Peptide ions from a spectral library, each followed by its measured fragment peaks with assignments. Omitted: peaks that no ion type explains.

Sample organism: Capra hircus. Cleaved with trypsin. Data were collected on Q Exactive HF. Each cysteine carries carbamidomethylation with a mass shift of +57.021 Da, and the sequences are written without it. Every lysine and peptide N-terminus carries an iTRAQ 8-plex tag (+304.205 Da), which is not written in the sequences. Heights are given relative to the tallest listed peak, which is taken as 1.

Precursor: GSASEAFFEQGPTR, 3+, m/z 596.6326
101.071 0.09 = Imm-Q / 102.055 0.47 = Imm-E / 158.093 0.07 = y_1-NH3 / 175.119 0.27 = y_1 / 199.071 0.16 = internal-SE-H2O / 217.082 0.11 = internal-SE / 249.124 0.14 = internal-FE-CO / 277.118 0.11 = internal-FE
356.193 0.17 = y_3-NH3 / 362.230 0.24 = b_1 / 373.219 0.17 = y_3 / 413.215 0.20 = y_4-NH3 / 430.241 0.61 = y_4 / 431.250 0.22 = b_2-H2O / 449.263 0.30 = b_2 / 492.305 0.12 = a_3
502.289 0.09 = b_3-H2O / 520.300 0.41 = b_3 / 540.290 0.08 = y_5-H2O / 541.274 0.24 = y_5-NH3 / 558.300 0.53 = y_5 / 579.337 0.08 = a_4 / 589.321 0.43 = b_4-H2O / 607.332 0.35 = b_4
669.332 0.13 = y_6-H2O / 687.342 0.61 = y_6 / 708.379 0.19 = a_5 / 718.364 0.16 = b_5-H2O / 736.374 1.00 = b_5 / 779.416 0.12 = a_6 / 807.411 0.74 = b_6 / 834.410 0.69 = y_7
926.485 0.09 = a_7 / 954.480 0.19 = b_7 / 981.479 0.31 = y_8 / 1052.517 0.12 = y_9
Match confidence: 99%